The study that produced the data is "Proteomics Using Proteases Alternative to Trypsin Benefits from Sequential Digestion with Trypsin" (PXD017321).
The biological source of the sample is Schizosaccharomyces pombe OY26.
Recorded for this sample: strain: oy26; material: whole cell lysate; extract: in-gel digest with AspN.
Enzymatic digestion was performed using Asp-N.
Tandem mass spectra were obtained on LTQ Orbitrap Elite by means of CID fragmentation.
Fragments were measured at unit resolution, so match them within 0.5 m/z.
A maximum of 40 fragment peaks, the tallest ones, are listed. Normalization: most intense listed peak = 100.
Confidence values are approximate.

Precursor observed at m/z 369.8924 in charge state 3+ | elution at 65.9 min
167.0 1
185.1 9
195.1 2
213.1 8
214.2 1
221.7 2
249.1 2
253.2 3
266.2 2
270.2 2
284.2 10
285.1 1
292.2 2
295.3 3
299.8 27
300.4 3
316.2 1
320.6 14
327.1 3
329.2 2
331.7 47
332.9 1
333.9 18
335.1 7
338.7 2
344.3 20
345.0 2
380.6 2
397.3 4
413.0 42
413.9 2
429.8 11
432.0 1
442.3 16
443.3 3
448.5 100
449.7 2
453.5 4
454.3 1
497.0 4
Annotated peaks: 442.3 is y4; 299.8 is y5++; 413.0 is y7++; 448.5 is y8++; 497.0 is y9++; 331.7 is y9+++; 213.1 is b2; 284.2 is b3; 397.3 is b4; 333.9 is b6++; 266.2 is b3-H2O; 185.1 is a2; 443.3 is y4 13C
ID: DPALLRPGRL (60%); alternatively DPALIRPGRI (30%); alternatively DPALLRPGRI (5%)
The sequence fits with Ile and with Leu.
Neutral mass: 1106.655 Da